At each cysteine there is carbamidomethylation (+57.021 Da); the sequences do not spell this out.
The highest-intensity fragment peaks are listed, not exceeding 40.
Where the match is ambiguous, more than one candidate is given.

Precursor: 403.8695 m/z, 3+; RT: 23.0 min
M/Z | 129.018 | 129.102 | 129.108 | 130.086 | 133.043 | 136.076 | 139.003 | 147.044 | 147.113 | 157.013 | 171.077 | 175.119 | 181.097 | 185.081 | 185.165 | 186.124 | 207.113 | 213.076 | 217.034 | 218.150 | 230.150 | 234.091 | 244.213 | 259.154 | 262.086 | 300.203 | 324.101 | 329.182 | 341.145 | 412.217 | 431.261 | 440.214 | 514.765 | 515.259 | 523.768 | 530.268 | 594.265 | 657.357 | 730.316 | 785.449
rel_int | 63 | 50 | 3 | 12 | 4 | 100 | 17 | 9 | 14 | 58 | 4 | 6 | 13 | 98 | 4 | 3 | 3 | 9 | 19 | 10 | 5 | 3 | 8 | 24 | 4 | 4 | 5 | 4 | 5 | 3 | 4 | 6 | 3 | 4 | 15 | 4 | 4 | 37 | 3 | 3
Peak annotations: 147.113 y1+; 218.150 y2+; 431.261 y4+; 657.357 y6+; 329.182 y6++; 785.449 y7+; 523.768 y9++; 324.101 b2+; 129.102 y1-H2O+; 130.086 y1-NH3+; 514.765 y9-H2O++; 515.259 y9-NH3++; 341.145 int. PEN; 440.214 int. PENV; 133.043 Imm-C(cam); 136.076 Imm-Y
Candidates, best first: {"YCTKPENVAK": "confident, 99%"}
PTMs: only the fixed ones
Bonds covered: 7 of 9
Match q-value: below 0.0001
Precursor neutral mass: 1208.587 Da

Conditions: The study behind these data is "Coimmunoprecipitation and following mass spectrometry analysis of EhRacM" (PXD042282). The biological material was derived from Entamoeba histolytica HM-1:IMSS. Sample details: strain: HM-1:IMSS; material: trophozoites; genotype: empty vector (pEhEx-HA mock); treatment: DSP crosslinking; medium: BIS medium; extract: anti-HA co-immunoprecipitation eluate. Digestion enzyme: trypsin. Run on Orbitrap Fusion Lumos.